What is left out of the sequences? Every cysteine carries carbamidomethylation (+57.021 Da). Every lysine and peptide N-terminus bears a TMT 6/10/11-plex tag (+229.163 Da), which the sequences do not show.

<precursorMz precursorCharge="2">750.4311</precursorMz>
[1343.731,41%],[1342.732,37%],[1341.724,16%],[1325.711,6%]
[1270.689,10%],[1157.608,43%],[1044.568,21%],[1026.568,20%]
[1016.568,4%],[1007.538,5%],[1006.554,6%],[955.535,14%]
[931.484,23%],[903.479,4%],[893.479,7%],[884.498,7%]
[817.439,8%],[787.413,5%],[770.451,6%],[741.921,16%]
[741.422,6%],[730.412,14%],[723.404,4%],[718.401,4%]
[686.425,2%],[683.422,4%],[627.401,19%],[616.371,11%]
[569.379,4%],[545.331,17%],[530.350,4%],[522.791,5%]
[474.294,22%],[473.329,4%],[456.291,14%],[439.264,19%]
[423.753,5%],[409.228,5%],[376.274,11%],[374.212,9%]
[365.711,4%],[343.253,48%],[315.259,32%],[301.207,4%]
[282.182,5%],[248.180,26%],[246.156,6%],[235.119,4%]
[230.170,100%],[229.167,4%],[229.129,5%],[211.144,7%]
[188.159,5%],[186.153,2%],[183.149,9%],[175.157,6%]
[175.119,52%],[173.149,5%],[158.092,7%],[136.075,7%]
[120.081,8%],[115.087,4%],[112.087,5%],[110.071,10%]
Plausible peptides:
* IMAANSNLPLAR (prob. 0.99)
Error: -1.1 ppm; Explained intensity: 65%; Bond coverage: 10 of 11; Protein match: Ribose-phosphate pyrophosphokinase (prs, A0A222ERM1); Protein positions: 3-14
Fragment ions: {"175.119": "y(1)", "246.156": "y(2)", "456.291": "y(4)", "569.379": "y(5)", "683.422": "y(6)", "770.451": "y(7)", "884.498": "y(8)", "955.535": "y(9)", "1026.568": "y(10)", "1157.608": "y(11)", "343.253": "b(1)", "474.294": "b(2)", "545.331": "b(3)", "616.371": "b(4)", "730.412": "b(5)", "817.439": "b(6)", "931.484": "b(7)", "1044.568": "b(8)", "158.092": "y(1)-NH3", "229.129": "y(2)-NH3", "439.264": "y(4)-NH3", "315.259": "a(1)", "1016.568": "a(8)", "741.422": "p-H2O^2+", "741.921": "p-NH3^2+", "183.149": "internal LP-CO", "211.144": "internal LP", "282.182": "internal PLA", "112.087": "imm(R-NH3)", "230.170": "intact tag"}

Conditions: The sample under study is from Qipengyuania flava. The study asks how the cold-seep bacterium Erythrobacter flavus 21-3, which lacks the Sox complex, oxidises thiosulfate and makes zero-valent sulfur. TMT proteomics compared cells grown in 2216E medium with or without 40 mM thiosulfate, harvested at 18 h and 36 h, in three biological replicates. Candidate genes were then tested with knockout mutants. Sample details: strain: 21-3; genome: CP032228; material: cells; genotype: wild type; medium: 2216E marine broth in artificial seawater. Proteolytic enzyme: trypsin. The peptide ions were fragmented by HCD; the mass spectrometer was Q Exactive Plus.